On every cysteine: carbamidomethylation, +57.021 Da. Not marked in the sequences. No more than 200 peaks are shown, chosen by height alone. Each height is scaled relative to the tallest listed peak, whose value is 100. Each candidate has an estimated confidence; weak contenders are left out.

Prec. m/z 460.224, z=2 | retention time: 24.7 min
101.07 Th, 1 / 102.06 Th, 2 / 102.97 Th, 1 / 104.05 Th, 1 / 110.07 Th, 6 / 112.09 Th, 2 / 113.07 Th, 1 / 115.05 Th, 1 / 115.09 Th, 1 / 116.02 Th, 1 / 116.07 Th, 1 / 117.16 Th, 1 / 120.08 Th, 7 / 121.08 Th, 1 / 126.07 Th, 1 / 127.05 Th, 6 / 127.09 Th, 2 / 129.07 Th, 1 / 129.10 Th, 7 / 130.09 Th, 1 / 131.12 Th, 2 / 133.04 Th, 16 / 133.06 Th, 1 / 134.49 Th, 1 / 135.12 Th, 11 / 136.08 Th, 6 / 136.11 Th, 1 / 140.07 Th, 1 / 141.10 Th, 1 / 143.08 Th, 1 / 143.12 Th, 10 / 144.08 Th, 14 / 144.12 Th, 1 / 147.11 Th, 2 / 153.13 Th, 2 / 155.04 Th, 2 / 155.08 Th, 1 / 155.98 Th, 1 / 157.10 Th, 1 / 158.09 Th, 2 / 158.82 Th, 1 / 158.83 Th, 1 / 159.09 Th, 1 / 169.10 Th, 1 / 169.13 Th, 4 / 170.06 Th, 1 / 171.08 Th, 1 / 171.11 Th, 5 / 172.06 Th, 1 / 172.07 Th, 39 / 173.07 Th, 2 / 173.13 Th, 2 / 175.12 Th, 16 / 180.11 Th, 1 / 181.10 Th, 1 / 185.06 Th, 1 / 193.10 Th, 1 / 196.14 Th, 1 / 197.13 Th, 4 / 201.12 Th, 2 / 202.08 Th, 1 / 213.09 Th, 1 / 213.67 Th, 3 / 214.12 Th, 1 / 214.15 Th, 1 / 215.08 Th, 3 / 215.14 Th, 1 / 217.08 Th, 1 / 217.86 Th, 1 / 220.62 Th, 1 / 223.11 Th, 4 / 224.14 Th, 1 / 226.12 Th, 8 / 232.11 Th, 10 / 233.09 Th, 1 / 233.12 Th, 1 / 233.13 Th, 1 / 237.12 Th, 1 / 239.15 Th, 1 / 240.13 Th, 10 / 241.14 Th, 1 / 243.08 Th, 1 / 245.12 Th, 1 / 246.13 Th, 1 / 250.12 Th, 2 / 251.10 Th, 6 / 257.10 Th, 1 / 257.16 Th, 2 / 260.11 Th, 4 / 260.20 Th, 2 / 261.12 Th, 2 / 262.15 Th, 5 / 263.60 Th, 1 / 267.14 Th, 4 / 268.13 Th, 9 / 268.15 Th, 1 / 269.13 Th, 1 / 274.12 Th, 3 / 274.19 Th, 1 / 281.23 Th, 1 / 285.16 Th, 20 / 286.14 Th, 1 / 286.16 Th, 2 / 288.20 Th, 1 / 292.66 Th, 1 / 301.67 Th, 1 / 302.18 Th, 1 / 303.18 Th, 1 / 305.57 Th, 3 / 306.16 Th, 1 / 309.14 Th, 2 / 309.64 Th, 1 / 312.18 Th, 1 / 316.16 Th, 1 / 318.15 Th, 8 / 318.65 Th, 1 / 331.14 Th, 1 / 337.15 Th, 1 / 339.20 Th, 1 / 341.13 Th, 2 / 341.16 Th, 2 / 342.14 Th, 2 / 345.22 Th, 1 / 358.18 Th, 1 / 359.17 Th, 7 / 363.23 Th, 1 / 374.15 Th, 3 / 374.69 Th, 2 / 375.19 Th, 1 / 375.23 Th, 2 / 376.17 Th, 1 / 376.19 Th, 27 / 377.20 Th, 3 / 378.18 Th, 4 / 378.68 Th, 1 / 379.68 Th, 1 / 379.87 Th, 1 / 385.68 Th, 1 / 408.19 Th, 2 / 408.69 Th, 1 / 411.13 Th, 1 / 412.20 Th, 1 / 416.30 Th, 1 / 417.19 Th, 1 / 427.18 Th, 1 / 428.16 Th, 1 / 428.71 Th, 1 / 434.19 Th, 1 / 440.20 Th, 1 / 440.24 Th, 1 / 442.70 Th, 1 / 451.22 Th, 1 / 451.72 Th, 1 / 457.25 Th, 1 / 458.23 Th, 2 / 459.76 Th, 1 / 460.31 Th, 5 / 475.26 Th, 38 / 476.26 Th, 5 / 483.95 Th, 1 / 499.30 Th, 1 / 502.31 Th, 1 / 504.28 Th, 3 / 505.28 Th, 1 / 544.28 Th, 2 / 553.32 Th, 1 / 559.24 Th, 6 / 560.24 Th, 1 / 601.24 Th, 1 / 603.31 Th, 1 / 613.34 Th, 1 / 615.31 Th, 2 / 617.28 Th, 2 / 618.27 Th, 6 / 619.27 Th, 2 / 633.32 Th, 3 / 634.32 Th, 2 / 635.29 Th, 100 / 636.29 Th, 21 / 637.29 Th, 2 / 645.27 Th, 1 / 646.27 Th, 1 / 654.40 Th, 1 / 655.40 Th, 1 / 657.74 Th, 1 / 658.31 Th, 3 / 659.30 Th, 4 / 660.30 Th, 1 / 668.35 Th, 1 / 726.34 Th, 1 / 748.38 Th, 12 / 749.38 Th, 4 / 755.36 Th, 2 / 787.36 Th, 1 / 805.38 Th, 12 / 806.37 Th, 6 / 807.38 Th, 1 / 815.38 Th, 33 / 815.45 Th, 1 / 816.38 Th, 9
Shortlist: {"NGLCVNSR": "firm, 99%"}
PTMs: only the fixed ones | Formula: C35H62N14O13S | Explained intensity: 60% | Cleavages seen: 6 of 7 | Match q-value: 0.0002 | Protein match: Fibrillin-1 (Fbn1, Q61554) | Position in protein: 925-932 | Taxon: Mus musculus | Precursor neutral mass: 918.433 Da | Order not fixed by the main ion series: N1-G2
Matched peaks:
175.12 → y1
262.15 → y2
376.19 → y3
475.26 → y4
635.29 → y5
318.15 → y5(2+)
748.38 → y6
374.69 → y6(2+)
172.07 → b2
285.16 → b3
158.09 → y1-NH3
245.12 → y2-NH3
358.18 → y3-H2O
359.17 → y3-NH3
457.25 → y4-H2O
458.23 → y4-NH3
617.28 → y5-H2O
618.27 → y5-NH3
309.14 → y5-H2O(2+)
309.64 → y5-NH3(2+)
155.04 → b2-NH3
267.14 → b3-H2O
268.13 → b3-NH3
427.18 → b4-H2O
428.16 → b4-NH3
144.08 → a2
257.16 → a3
451.22 → p-H2O(2+)
143.12 → int GL-CO
171.11 → int GL
202.08 → int NS
214.12 → int VN
232.11 → int CV-CO
246.13 → int LC-CO
260.11 → int CV
274.12 → int LC
331.14 → int GLC
374.15 → int CVN
112.09 → imm R-NH3
133.04 → imm C(cam)
144.12 → int GL-CO iso1
173.07 → b2 iso1
233.12 → int CV-CO iso1
268.15 → b3-H2O iso1
269.13 → b3-NH3 iso1
286.16 → b3 iso1
318.65 → y5(2+) iso1
375.19 → y6(2+) iso1
377.20 → y3 iso1
451.72 → p-H2O(2+) iso1
476.26 → y4 iso1
619.27 → y5-NH3 iso1
636.29 → y5 iso1
637.29 → y5 iso2
749.38 → y6 iso1

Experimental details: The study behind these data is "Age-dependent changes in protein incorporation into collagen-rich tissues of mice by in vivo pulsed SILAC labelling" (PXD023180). Material from Mus musculus was analysed. Experimental condition: treatment: pulsed SILAC heavy lysine diet. Proteins were digested with trypsin. Precursor fragmentation: HCD.